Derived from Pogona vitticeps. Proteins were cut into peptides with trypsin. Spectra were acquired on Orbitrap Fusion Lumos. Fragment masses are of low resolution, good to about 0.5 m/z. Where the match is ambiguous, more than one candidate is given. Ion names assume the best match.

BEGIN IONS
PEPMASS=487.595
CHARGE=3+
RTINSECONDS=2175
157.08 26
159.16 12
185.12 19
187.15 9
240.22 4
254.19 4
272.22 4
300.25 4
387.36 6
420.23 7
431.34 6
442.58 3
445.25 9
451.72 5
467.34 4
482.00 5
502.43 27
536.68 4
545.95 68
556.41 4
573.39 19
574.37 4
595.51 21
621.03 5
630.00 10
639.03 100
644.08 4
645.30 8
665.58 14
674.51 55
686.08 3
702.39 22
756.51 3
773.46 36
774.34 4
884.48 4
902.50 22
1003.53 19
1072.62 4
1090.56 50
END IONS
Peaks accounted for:
y3 +QRK: 431.34
y5 +AA: 573.39
y6 +E: 702.39
y7 +A: 773.46
y7^2+: 387.36
y8 +E: 902.50
y8^2+: 451.72
y9 +T: 1003.53
y10 +S: 1090.56
y10^2+: 545.95
y11^2+ +V: 595.51
y12^2+ +S: 639.03
y13^2+ +A: 674.51
b2 +LA: 185.12
b3 +S: 272.22
y5-NH3: 556.41
y7-NH3: 756.51
y8-H2O: 884.48
y10-H2O: 1072.62
y12-H2O^2+: 630.00
y13-H2O^2+: 665.58
b3-H2O: 254.19
a2: 157.08
y4 or y9^2+: 502.43
y5 iso1: 574.37
y7 iso1: 774.34
Match: LASVSTEAEAAQRK [99%]
Modifications: none | Elemental formula: C60H105N19O23 | Share of listed intensity explained: 87% | From protein: Microtubule-associated protein (MAP2, A0A6J0SJ26) | Protein positions: 880-893 | Organism: Pogona vitticeps | Measured neutral mass: 1459.763 Da